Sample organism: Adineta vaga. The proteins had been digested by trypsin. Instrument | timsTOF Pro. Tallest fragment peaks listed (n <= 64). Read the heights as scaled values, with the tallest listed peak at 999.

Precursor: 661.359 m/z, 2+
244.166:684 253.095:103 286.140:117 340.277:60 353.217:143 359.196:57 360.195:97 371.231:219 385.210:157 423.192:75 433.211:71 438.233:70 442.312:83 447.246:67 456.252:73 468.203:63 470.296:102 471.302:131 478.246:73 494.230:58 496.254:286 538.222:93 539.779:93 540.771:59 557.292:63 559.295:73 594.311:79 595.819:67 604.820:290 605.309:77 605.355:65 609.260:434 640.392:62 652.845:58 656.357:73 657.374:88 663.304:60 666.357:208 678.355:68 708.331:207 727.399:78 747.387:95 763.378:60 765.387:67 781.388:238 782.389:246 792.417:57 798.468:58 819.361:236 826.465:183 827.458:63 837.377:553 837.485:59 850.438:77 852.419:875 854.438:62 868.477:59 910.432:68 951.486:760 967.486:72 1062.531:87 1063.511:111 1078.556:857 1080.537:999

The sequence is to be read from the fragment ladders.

Precursor m/z = 661.359, charge = 2+, neutral mass = 1320.703 Da.

Beginning at water plus a proton (19.018), read the y ions from the C-terminus:
y2 244.166: +225.148 = a gap that fits K + P (order open)
y3 359.196: +115.030 = D
y4 496.254: +137.058 = H
y6 666.357: +170.103 = a gap that fits A + V, or G + L/I (order open)
y7 781.388: +115.031 = D
y8 852.419: +71.031 = A
y9 951.486: +99.067 = V
y10 1080.537: +129.051 = E
Gap between the last y ion and the whole peptide (MH+): 241.17 = a gap that fits K + L/I (order open)

b-ion ladder, read starting at the N-terminus, from a single proton (1.007):
b ion 371.231: +370.224 = residues left unassigned
b ion 470.296: +99.065 = V
b ion 656.357: +186.061 = a gap that fits W, or A + D, or E + G (order open)
b ion 727.399: +71.042 = A
b ion 826.465: +99.066 = V
b ion 1078.556: +252.091 = a gap that fits D + H (order open)
Beyond the last b ion, up to the whole peptide (MH+, less water): 225.14 = a gap that fits K + P (order open)

Combined: <241.17>EVADAVHD<225.148>. These steps give only the mass of each gap.

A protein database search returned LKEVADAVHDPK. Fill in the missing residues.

Gap 241.17 -> LK (241.179)
Gap 225.148 -> PK (225.148)
The peptide's calculated mass is 1320.704 Da.

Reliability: 0.99
Fragment annotation: 244.166 (y2), 253.095 (int HD), 286.140 (int VAD), 353.217 (b3-H2O), 359.196 (y3), 371.231 (b3), 470.296 (b4), 478.246 (y4-H2O), 496.254 (y4), 539.779 (b10 2+), 540.771 (y10 2+), 595.819 (y11-H2O 2+), 604.820 (y11 2+), 652.845 (p-NH3 2+), 656.357 (b6), 666.357 (y6), 727.399 (b7), 763.378 (y7-H2O), 781.388 (y7), 826.465 (b8), 852.419 (y8), 951.486 (y9), 1062.531 (y10-H2O), 1063.511 (y10-NH3), 1078.556 (b10), 1080.537 (y10)